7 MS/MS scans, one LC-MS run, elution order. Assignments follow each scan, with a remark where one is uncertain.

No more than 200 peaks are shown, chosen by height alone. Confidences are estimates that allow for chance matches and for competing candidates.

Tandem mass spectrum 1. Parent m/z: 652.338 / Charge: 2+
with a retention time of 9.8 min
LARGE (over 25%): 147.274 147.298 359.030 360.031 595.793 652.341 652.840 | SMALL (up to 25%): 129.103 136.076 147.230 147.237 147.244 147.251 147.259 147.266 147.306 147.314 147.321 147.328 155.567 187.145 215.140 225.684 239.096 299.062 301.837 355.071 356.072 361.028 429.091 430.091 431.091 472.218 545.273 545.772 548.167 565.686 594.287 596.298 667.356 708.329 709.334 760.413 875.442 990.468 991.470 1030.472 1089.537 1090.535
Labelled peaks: 760.413: y5 | 875.442: y6 +D | 990.468: y7 +D | 1089.537: y8 +V | 545.273: y8²⁺ | 595.793: y9²⁺ +T | 215.140: b2 +IT | 129.103: y1-H2O | 187.145: a2 | 652.341: p²⁺ | 136.076: Y immonium | 545.772: y8²⁺ M+1 | 596.298: y9²⁺ M+1 | 652.840: p²⁺ M+1 | 991.470: y7 M+1 | 1090.535: y8 M+1
Proposed sequence: ITVDDKH(cam)YQK
ID confidence: 50%
Lower-ranked matches: ITVDDK(cam)HYQK, probability 20%
Same sequence; the site is what is uncertain.

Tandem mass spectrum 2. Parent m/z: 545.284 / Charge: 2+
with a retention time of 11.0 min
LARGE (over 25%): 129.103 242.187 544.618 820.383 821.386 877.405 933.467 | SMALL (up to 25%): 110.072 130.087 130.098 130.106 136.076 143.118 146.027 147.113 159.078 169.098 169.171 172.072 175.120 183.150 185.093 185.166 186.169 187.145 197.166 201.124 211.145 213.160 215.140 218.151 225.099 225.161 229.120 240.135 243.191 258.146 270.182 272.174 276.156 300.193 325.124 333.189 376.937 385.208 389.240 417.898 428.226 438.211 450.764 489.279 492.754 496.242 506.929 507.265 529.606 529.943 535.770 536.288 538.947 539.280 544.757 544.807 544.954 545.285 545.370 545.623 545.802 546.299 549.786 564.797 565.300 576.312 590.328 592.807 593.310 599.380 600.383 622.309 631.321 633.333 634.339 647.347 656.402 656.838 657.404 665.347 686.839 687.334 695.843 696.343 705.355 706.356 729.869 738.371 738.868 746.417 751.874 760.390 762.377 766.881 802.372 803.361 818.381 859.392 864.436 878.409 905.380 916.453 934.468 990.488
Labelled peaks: 175.120: y1 +R | 489.279: y4 +NVT | 590.328: y5 +T | 705.355: y6 +D | 820.383: y7 +D | 933.467: y8 +I | 270.182: b2 +(cam)-VI | 385.208: b3 +D | 802.372: y7-H2O | 803.361: y7-NH3 | 129.103: a1 | 242.187: a2 | 545.285: p²⁺ | 201.124: internal-VT | 229.120: internal-ID | 130.106: a1 M+1 | 243.191: a2 M+1 | 706.356: y6 M+1 | 821.386: y7 M+1 | 934.468: y8 M+1
Proposed sequence: (cam)-VIDDTNVTR
ID confidence: 70%

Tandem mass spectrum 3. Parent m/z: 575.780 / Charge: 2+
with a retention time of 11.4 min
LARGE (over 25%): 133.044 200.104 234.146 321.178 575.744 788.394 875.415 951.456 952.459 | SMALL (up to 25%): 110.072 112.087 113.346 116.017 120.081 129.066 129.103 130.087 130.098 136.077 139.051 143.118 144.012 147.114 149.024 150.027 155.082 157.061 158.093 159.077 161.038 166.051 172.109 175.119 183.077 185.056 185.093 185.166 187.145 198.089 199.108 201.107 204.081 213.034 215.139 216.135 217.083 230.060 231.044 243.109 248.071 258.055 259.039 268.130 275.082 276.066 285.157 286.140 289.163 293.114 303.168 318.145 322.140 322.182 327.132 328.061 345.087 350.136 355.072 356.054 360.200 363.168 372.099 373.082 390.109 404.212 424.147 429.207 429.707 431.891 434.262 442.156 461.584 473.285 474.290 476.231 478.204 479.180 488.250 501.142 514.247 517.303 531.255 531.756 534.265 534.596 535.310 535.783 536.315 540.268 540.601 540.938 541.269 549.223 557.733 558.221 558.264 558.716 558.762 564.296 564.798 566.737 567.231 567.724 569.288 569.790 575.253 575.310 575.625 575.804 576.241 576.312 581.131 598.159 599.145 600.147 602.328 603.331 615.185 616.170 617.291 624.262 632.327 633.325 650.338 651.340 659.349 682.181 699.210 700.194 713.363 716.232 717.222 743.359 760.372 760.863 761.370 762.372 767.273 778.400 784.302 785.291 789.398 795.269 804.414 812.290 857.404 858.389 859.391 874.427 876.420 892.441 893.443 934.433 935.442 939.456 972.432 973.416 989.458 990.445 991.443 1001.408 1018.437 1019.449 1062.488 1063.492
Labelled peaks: 175.119: y1 +R | 289.163: y2 +N | 360.200: y3 +A | 473.285: y4 +I | 602.328: y5 +E | 788.394: y6 +E(cam) | 951.456: y7 +Y | 476.231: y7²⁺ | 200.104: b2 +AQ | 363.168: b3 +Y | 158.093: y1-NH3 | 934.433: y7-NH3 | 1062.488: y8-NH3 | 531.255: y8-H2O²⁺ | 183.077: b2-NH3 | 172.109: a2 | 479.180: internal-YE(cam)E | 112.087: R-NH3 immonium | 136.077: Y immonium | 201.107: b2 M+1 | 474.290: y4 M+1 | 531.756: y8-H2O²⁺ M+1 | 603.331: y5 M+1 | 789.398: y6 M+1 | 935.442: y7-NH3 M+1 | 952.459: y7 M+1 | 1063.492: y8-NH3 M+1
Proposed sequence: AQYE(cam)EIANR
ID confidence: 60%
Lower-ranked matches: AQYEE(cam)IANR, probability 15%
Same sequence; the site is what is uncertain.

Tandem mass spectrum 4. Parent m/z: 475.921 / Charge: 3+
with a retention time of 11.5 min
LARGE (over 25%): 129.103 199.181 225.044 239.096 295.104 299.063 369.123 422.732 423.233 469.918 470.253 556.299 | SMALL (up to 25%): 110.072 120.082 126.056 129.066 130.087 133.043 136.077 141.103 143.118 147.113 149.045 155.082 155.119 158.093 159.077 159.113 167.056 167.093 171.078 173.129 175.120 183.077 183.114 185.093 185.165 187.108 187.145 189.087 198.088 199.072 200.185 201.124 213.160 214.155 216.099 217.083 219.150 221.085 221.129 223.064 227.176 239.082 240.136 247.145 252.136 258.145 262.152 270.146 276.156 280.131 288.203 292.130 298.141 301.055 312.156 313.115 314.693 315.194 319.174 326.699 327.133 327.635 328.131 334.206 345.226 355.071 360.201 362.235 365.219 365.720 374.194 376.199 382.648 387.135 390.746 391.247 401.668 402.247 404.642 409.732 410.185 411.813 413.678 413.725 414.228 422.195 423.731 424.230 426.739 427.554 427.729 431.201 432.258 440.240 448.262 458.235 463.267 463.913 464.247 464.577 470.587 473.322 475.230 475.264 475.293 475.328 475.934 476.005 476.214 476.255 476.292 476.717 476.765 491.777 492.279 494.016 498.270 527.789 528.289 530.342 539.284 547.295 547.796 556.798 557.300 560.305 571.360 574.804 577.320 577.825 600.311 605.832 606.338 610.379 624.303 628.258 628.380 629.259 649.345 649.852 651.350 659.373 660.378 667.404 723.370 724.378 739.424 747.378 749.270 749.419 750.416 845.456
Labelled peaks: 147.113: y1 +K | 473.322: y4 +GLR | 667.404: y5 +H(cam) | 334.206: y5²⁺ | 390.746: y6²⁺ +I | 448.262: y7²⁺ +D | 491.777: y8²⁺ +S | 556.299: y9²⁺ +E | 605.832: y10²⁺ +V | 649.345: y11²⁺ +S | 216.099: b2 +QS | 129.103: y1-H2O | 130.087: y1-NH3 | 547.295: y9-H2O²⁺ | 198.088: b2-H2O | 199.072: b2-NH3 | 298.141: b3-NH3 | 628.258: b6-H2O | 469.918: p-H2O³⁺ | 110.072: H immonium | 391.247: y6²⁺ M+1 | 470.253: p-H2O³⁺ M+1 | 470.587: p-H2O³⁺ M+2 | 492.279: y8²⁺ M+1 | 547.796: y9-H2O²⁺ M+1 | 556.798: y9²⁺ M+1 | 557.300: y9²⁺ M+2 | 606.338: y10²⁺ M+1 | 629.259: b6-H2O M+1 | 649.852: y11²⁺ M+1
Proposed sequence: QSVESDIH(cam)GLRK
ID confidence: 70%

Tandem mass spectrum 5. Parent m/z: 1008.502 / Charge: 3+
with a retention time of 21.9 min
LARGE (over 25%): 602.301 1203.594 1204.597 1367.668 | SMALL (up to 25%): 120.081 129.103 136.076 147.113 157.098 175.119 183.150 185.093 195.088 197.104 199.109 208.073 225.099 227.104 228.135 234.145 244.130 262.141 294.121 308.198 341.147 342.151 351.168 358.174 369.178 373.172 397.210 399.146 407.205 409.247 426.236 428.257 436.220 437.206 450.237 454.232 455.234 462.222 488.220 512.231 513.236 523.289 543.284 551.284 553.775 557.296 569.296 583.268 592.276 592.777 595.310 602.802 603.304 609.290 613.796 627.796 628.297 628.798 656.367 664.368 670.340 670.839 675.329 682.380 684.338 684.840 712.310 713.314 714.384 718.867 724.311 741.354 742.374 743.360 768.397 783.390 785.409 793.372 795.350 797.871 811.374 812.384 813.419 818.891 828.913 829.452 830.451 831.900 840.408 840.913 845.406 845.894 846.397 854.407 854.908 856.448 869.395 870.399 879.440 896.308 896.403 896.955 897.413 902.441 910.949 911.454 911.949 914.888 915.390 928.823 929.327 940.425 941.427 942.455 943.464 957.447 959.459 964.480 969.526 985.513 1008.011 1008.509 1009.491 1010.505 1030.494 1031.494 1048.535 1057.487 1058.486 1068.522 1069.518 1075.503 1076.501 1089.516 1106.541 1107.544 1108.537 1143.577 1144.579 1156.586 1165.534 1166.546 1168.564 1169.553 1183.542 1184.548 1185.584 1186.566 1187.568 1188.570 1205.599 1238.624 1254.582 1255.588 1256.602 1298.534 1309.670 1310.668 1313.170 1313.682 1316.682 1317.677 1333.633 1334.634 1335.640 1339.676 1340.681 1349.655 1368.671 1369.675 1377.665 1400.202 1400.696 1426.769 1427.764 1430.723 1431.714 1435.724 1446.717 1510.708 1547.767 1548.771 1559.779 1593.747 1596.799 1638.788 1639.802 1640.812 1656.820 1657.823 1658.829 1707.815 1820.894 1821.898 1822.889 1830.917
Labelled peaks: 147.113: y1 +K | 262.141: y2 +D | 462.222: y4 +AE | 609.290: y5 +F | 724.311: y6 +D | 795.350: y7 +A | 896.403: y8 +T | 1106.541: y10 +PL | 553.775: y10²⁺ | 1203.594: y11 +P | 602.301: y11²⁺ | 1316.682: y12 +L | 1430.723: y13 +N | 1656.820: y15 +PE | 828.913: y15²⁺ | 1156.586: y21²⁺ | 1313.170: y24²⁺ +IAE | 1400.202: y25²⁺ +C(pam) | 225.099: b2 +SH | 399.146: b3 +C(pam) | 512.231: b4 +I | 583.268: b5 +A | 712.310: b6 +E | 811.374: b7 +V | 940.425: b8 +E | 1068.522: b9 +K | 1183.542: b10 +D | 592.276: b10²⁺ | 1254.582: b11 +A | 627.796: b11²⁺ | 1367.668: b12 +I | 684.338: b12²⁺ | 1707.815: b15 +PEN | 854.407: b15²⁺ | 1820.894: b16 +L | 910.949: b16²⁺ | 129.103: y1-H2O | 244.130: y2-H2O | 373.172: y3-H2O | 1089.516: y10-NH3 | 1185.584: y11-H2O | 1186.566: y11-NH3 | 1639.802: y15-NH3 | 793.372: b7-H2O | 1165.534: b10-H2O | 1349.655: b12-H2O | 675.329: b12-H2O²⁺ | 1446.717: b13-H2O | 845.406: b15-H2O²⁺ | 845.894: b15-NH3²⁺ | 902.441: b16-NH3²⁺ | 197.104: a2 | 783.390: a7 | 1339.676: a12 | 199.109: internal-PE-CO | 227.104: internal-PE | 228.135: internal-NL | 308.198: internal-LPP | 341.147: internal-PEN | 397.210: internal-DAIP | 409.247: internal-PPLT | 454.232: internal-IPEN | 488.220: internal-C(pam)IAE | 551.284: internal-PENLP | 595.310: internal-PPLTAD | 120.081: F immonium | 342.151: internal-PEN M+1 | 455.234: internal-IPEN M+1 | 513.236: b4 M+1 | 592.777: b10²⁺ M+1 | 602.802: y11²⁺ M+1 | 603.304: y11²⁺ M+2 | 628.297: b11²⁺ M+1 | 628.798: b11²⁺ M+2 | 684.840: b12²⁺ M+1 | 713.314: b6 M+1 | 812.384: b7 M+1 | 846.397: b15-NH3²⁺ M+1 | 854.908: b15²⁺ M+1 | 897.413: y8 M+1 | 911.454: b16²⁺ M+1 | 911.949: b16²⁺ M+2 | 941.427: b8 M+1 | 1069.518: b9 M+1 | 1107.544: y10 M+1 | 1166.546: b10-H2O M+1 | 1184.548: b10 M+1 | 1187.568: y11-NH3 M+1 | 1188.570: y11-NH3 M+2 | 1204.597: y11 M+1 | 1205.599: y11 M+2 | 1255.588: b11 M+1 | 1256.602: b11 M+2 | 1317.677: y12 M+1 | 1340.681: a12 M+1 | 1368.671: b12 M+1 | 1369.675: b12 M+2 | 1400.696: y25²⁺ M+1 | 1431.714: y13 M+1 | 1640.812: y15-NH3 M+1 | 1657.823: y15 M+1 | 1658.829: y15 M+2 | 1821.898: b16 M+1 | 1822.889: b16 M+2
Proposed sequence: SHC(pam)IAEVEKDAIPENLPPLTADFAEDK
ID confidence: 90%
Modified residues: propionamide on C3; Source protein: Albumin (ALB, P02769); Stretches of unproven order: S1-H2, P13-E14, P18-L19, A24-E25

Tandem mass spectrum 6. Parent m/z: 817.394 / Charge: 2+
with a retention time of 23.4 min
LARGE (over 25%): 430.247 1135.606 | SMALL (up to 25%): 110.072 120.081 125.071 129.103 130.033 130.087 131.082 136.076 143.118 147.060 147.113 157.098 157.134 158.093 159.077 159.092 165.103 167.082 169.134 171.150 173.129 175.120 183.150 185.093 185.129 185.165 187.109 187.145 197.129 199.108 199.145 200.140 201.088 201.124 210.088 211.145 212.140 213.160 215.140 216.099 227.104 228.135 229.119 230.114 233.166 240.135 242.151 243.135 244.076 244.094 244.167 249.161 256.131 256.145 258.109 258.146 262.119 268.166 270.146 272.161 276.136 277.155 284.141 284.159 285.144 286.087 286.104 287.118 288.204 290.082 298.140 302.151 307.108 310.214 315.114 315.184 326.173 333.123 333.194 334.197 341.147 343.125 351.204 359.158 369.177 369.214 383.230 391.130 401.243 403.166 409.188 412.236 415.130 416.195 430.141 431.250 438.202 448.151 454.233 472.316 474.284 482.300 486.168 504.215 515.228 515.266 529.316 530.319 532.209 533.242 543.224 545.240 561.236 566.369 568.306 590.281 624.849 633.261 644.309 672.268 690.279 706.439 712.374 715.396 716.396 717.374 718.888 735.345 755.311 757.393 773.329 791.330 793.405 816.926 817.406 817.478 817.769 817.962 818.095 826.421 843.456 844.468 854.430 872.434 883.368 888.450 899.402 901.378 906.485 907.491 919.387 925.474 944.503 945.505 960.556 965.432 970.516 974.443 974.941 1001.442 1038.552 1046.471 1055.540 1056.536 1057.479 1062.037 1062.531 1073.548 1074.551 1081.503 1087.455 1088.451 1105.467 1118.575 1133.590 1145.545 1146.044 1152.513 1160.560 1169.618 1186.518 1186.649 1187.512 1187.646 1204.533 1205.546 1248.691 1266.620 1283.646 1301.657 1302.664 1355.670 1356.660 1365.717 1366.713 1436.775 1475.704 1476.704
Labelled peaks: 147.113: y1 +K | 333.194: y2 +W | 430.247: y3 +P | 529.316: y4 +V | 715.396: y5 +W | 843.456: y6 +Q | 944.503: y7 +T | 1073.548: y8 +E | 1301.657: y10 +DL | 1475.704: y11 +C(pam) | 159.077: b2 +GT | 333.123: b3 +C(pam) | 448.151: b4 +D | 561.236: b5 +L | 690.279: b6 +E | 791.330: b7 +T | 919.387: b8 +Q | 1105.467: b9 +W | 1204.533: b10 +V | 129.103: y1-H2O | 130.087: y1-NH3 | 315.184: y2-H2O | 412.236: y3-H2O | 826.421: y6-NH3 | 1055.540: y8-H2O | 1283.646: y10-H2O | 315.114: b3-H2O | 430.141: b4-H2O | 543.224: b5-H2O | 672.268: b6-H2O | 901.378: b8-H2O | 1087.455: b9-H2O | 1186.518: b10-H2O | 131.082: a2 | 533.242: a5 | 169.134: internal-VP-CO | 197.129: internal-VP | 201.124: internal-DL-CO | 215.140: internal-LE-CO | 229.119: internal-DL | 230.114: internal-TQ | 243.135: internal-LE | 256.145: internal-PW-CO | 284.141: internal-PW | 290.082: internal-C(pam)D | 341.147: internal-ETQ-H2O | 359.158: internal-ETQ | 391.130: internal-TC(pam)D | 403.166: internal-C(pam)DL | 416.195: internal-TQW | 504.215: internal-TC(pam)DL | 515.266: internal-TQWV | 532.209: internal-C(pam)DLE | 545.240: internal-ETQW | 159.092: W immonium | 285.144: internal-PW M+1 | 334.197: y2 M+1 | 431.250: y3 M+1 | 530.319: y4 M+1 | 716.396: y5 M+1 | 945.505: y7 M+1 | 1074.551: y8 M+1 | 1088.451: b9-H2O M+1 | 1187.512: b10-H2O M+1 | 1205.546: b10 M+1 | 1302.664: y10 M+1 | 1476.704: y11 M+1
Proposed sequence: GTC(pam)DLETQWVPWK
ID confidence: 90%
Modified residues: propionamide on C3; Stretches of unproven order: G1-T2

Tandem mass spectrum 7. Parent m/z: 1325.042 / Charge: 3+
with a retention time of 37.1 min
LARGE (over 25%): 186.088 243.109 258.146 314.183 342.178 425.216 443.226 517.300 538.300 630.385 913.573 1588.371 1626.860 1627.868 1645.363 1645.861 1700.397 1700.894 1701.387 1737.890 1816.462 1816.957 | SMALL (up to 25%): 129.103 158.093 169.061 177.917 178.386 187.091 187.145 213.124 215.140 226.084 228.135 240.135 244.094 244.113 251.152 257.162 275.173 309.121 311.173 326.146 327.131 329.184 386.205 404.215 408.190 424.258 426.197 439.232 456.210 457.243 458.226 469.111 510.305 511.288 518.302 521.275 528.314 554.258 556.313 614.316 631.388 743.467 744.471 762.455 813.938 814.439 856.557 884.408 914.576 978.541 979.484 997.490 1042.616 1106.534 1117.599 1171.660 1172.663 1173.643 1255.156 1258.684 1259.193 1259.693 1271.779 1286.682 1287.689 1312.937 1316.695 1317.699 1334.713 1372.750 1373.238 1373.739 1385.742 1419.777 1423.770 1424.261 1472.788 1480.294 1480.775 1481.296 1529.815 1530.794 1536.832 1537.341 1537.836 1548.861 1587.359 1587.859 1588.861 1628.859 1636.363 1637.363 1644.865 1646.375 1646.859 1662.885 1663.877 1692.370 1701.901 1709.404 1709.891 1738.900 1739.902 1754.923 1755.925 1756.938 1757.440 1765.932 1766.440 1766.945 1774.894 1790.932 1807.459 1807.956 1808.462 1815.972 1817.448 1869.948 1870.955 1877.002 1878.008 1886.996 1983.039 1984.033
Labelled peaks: 275.173: y2 +QK | 404.215: y3 +E | 517.300: y4 +L | 630.385: y5 +L | 743.467: y6 +I | 856.557: y7 +L | 913.573: y8 +G | 1042.616: y9 +E | 1171.660: y10 +E | 1286.682: y11 +D | 1385.742: y12 +V | 1472.788: y13 +S | 1529.815: y14 +G | 813.938: y15²⁺ +P | 1754.923: y16 +Q | 1869.948: y17 +D | 1983.039: y18 +I | 1173.643: y21²⁺ +LHL | 1258.684: y23²⁺ +GI | 1372.750: y25²⁺ +LD | 1480.294: y27²⁺ +NT | 1536.832: y28²⁺ +L | 1587.359: y29²⁺ +T | 1644.865: y30²⁺ +D | 1815.972: y33²⁺ +TIQ | 186.088: b2 +NA | 243.109: b3 +G | 342.178: b4 +V | 443.226: b5 +T | 556.313: b6 +I | 1626.860: b16 | 1877.002: b18 +LH | 129.103: y1-H2O | 257.162: y2-H2O | 258.146: y2-NH3 | 386.205: y3-H2O | 1737.890: y16-NH3 | 1636.363: y30-NH3²⁺ | 1700.397: y31-NH3²⁺ | 1807.459: y33-NH3²⁺ | 169.061: b2-NH3 | 226.084: b3-NH3 | 425.216: b5-H2O | 426.197: b5-NH3 | 538.300: b6-H2O | 1334.713: b26-H2O²⁺ | 158.093: a2 | 314.183: a4 | 528.314: a6 | 187.145: internal-TI-CO | 215.140: internal-TI | 228.135: internal-LN | 244.094: internal-QD | 251.152: internal-LH | 311.173: internal-TLN-H2O | 329.184: internal-TLN | 456.210: internal-PGSVD | 458.226: internal-TIQD | 187.091: b2 M+1 | 244.113: b3 M+1 | 518.302: y4 M+1 | 631.388: y5 M+1 | 744.471: y6 M+1 | 814.439: y15²⁺ M+1 | 914.576: y8 M+1 | 1172.663: y10 M+1 | 1259.193: y23²⁺ M+1 | 1259.693: y23²⁺ M+2 | 1287.689: y11 M+1 | 1537.341: y28²⁺ M+1 | 1537.836: y28²⁺ M+2 | 1587.859: y29²⁺ M+1 | 1588.371: y29²⁺ M+2 | 1588.861: y29²⁺ M+3 | 1627.868: b16 M+1 | 1628.859: b16 M+2 | 1645.363: y30²⁺ M+1 | 1645.861: y30²⁺ M+2 | 1646.375: y30²⁺ M+3 | 1700.894: y31-NH3²⁺ M+1 | 1701.387: y31-NH3²⁺ M+2 | 1701.901: y31-NH3²⁺ M+3 | 1738.900: y16-NH3 M+1 | 1739.902: y16-NH3 M+2 | 1755.925: y16 M+1 | 1756.938: y16 M+2 | 1807.956: y33-NH3²⁺ M+1 | 1808.462: y33-NH3²⁺ M+2 | 1816.462: y33²⁺ M+1 | 1816.957: y33²⁺ M+2 | 1817.448: y33²⁺ M+3 | 1870.955: y17 M+1 | 1878.008: b18 M+1 | 1984.033: y18 M+1
Proposed sequence: NAGVTIQDTLNTLDGILHLIDQPGSVDEEGLILLEQK at M+1
ID confidence: 75%
Lower-ranked matches: NAGVTIQ(deam)DTLNTLDGILHLIDQPGSVDEEGLILLEQK, probability 25%
A deamidated peptide is hard to tell from a heavier isotope of the unmodified one.

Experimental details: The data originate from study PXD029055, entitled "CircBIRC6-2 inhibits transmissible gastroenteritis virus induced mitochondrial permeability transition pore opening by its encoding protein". organism=Sus scrofa domesticus. Recorded for this sample: strain: IPEC-J2; material: cells; genotype: overexpression of Flag-BIRC6-236aa; treatment: TGEV infection; dose: 1 MOI; time: 12 h after infection; extract: anti-Flag immunoprecipitate. Proteolytic enzyme: trypsin. MS instrument: Orbitrap Fusion Lumos | fragmentation: HCD.